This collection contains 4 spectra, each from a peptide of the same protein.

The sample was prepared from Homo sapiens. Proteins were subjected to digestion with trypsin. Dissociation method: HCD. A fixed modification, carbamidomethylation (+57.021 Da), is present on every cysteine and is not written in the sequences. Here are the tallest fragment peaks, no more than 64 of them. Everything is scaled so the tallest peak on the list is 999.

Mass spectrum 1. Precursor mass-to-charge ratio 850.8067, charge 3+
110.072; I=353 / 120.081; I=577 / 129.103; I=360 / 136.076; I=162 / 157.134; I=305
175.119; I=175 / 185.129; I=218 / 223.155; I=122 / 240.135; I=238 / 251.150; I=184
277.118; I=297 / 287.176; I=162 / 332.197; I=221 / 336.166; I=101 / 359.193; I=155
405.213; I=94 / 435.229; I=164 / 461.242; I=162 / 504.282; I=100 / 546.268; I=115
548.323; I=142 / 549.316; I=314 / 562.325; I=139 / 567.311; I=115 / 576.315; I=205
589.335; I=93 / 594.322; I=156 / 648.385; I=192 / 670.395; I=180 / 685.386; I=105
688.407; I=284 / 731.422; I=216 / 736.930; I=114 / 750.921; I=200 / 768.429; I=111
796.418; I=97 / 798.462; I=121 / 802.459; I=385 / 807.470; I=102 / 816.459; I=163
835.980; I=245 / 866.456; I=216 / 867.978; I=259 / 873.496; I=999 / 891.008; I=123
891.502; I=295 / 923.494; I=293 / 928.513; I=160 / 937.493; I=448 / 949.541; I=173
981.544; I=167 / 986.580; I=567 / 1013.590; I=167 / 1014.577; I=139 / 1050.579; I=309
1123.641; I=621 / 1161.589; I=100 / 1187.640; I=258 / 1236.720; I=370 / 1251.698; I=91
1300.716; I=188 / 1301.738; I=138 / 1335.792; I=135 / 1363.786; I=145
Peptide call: ALFEKVQPTHVIHLAAM(+15.99)VGGLFR, 99%
Peak labels:
- immonium H, 110.07
- immonium F, 120.08
- a_2, 157.13
- y_1, 175.12
- b_2, 185.13
- int. IH-CO, 223.16
- int. IH, 251.15
- int. FE, 277.12
- b_3, 332.20
- int. PTH, 336.17
- int. FEK, 405.21
- b_4, 461.24
- int. FEKV, 504.28
- int. PTHVI, 548.32
- y_5, 549.32
- y_11-CH4SO^2, 562.33
- b_10-H2O^2, 567.31
- b_10^2, 576.32
- b_5, 589.34
- y_11^2, 594.32
- y_6, 648.39
- b_6-H2O, 670.40
- b_6, 688.41
- y_7-CH4SO, 731.42
- b_13^2, 750.92
- y_8-CH4SO, 802.46
- b_14^2, 807.47
- b_7, 816.46
- y_16-CH4SO^2, 835.98
- y_8, 866.46
- y_16^2, 867.98
- y_9-CH4SO, 873.50
- y_17-NH3^2, 923.49
- y_9, 937.49
- y_18-CH4SO^2, 949.54
- y_18^2, 981.54
- y_10-CH4SO, 986.58
- y_10, 1050.58
- y_11-CH4SO, 1123.64
- y_11, 1187.64
- y_12-CH4SO, 1236.72
- y_12, 1300.72
- y_13-CH4SO, 1335.79
- b_12, 1363.79

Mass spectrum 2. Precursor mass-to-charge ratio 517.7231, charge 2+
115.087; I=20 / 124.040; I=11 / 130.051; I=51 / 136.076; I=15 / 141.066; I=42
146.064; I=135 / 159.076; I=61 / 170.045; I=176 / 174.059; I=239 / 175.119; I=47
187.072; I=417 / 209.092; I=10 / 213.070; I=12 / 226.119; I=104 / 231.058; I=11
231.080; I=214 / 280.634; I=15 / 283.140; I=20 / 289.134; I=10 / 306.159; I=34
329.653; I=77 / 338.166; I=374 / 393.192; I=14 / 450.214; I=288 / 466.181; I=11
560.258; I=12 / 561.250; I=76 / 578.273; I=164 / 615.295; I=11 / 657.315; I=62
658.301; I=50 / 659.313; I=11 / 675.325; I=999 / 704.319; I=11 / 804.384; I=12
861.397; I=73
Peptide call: (+42.01)-MGEPQGSMR, 99%
Peak labels:
- a_1, 146.06
- int. GE-CO, 159.08
- b_1, 174.06
- y_1, 175.12
- int. GE, 187.07
- b_2-H2O, 213.07
- int. PQ, 226.12
- b_2, 231.08
- y_5-H2O^2, 280.63
- int. PQG, 283.14
- y_2-NH3, 289.13
- y_2, 306.16
- y_6-NH3^2, 329.65
- y_6^2, 338.17
- y_3, 393.19
- y_4, 450.21
- y_5-H2O, 560.26
- y_5-NH3, 561.25
- y_5, 578.27
- y_6-H2O, 657.32
- y_6-NH3, 658.30
- y_6, 675.33
- y_8, 861.40

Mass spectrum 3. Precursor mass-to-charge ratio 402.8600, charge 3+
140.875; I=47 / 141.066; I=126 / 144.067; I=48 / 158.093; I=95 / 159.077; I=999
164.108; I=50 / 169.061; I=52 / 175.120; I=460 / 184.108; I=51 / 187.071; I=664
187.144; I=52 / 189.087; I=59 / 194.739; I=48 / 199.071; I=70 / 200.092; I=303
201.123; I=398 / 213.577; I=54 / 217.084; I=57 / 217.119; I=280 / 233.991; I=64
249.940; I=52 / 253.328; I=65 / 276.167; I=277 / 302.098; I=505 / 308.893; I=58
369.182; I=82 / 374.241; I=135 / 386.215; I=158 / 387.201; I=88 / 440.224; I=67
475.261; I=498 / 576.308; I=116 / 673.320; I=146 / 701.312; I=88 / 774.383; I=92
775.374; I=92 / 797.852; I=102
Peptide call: DADLTDTAQTR, 99%
Peak labels:
- y_1-NH3, 158.09
- a_2, 159.08
- b_2-H2O, 169.06
- y_1, 175.12
- b_2, 187.07
- y_2, 276.17
- b_3, 302.10
- y_3-H2O, 386.22
- y_3-NH3, 387.20
- y_4, 475.26
- y_5, 576.31
- y_6-H2O, 673.32
- y_7-H2O, 774.38

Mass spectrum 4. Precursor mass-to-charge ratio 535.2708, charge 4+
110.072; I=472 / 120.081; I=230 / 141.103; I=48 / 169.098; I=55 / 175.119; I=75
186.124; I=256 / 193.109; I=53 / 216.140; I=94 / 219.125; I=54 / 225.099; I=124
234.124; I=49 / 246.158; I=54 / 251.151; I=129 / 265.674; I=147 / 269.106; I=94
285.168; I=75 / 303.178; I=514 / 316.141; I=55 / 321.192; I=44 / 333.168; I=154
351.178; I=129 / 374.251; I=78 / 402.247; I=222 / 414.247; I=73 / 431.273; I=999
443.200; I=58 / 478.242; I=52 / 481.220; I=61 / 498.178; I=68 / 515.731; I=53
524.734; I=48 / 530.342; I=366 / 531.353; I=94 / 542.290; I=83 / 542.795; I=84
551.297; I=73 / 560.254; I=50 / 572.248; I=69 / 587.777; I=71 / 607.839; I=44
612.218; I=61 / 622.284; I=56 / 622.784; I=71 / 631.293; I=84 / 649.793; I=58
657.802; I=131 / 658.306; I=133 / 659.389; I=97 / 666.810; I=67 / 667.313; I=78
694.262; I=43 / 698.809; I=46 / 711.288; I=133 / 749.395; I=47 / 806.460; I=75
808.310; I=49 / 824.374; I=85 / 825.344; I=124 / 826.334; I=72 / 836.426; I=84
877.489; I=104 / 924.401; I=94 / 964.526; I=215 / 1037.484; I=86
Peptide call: NVHMNDNVLHSAFEVGARK, 99%
Peak labels:
- immonium H, 110.07
- immonium F, 120.08
- a_2, 186.12
- y_4^2, 216.14
- int. HS, 225.10
- int. LH, 251.15
- y_5^2, 265.67
- int. HM, 269.11
- int. GAR, 285.17
- y_6-H2O^2, 321.19
- b_3-H2O, 333.17
- b_3, 351.18
- y_3, 374.25
- y_4-NH3, 414.25
- y_4, 431.27
- int. HMND, 498.18
- y_5, 530.34
- y_10-H2O^2, 542.29
- y_10-H2O^2 13C, 542.80
- y_10^2, 551.30
- b_10^2, 587.78
- y_11^2, 607.84
- b_11-H2O^2, 622.28
- b_11-NH3^2, 622.78
- b_11^2, 631.29
- b_12-H2O^2, 657.80
- b_12-H2O^2 13C, 658.31
- y_6, 659.39
- b_12^2, 666.81
- b_12^2 13C, 667.31
- b_6-NH3, 694.26
- b_6, 711.29
- y_7, 806.46
- b_7-NH3, 808.31
- y_8, 877.49
- b_8, 924.40
- y_9, 964.53
- b_9, 1037.48

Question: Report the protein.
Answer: GDP-L-fucose synthase (GFUS, Q13630).

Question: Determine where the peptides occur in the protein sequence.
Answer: MGEPQGSMR (1-9), DADLTDTAQTR (45-55), ALFEKVQPTHVIHLAAMVGGLFR (56-78), NVHMNDNVLHSAFEVGARK (90-108).

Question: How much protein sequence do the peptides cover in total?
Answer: 62/321 residues (19%).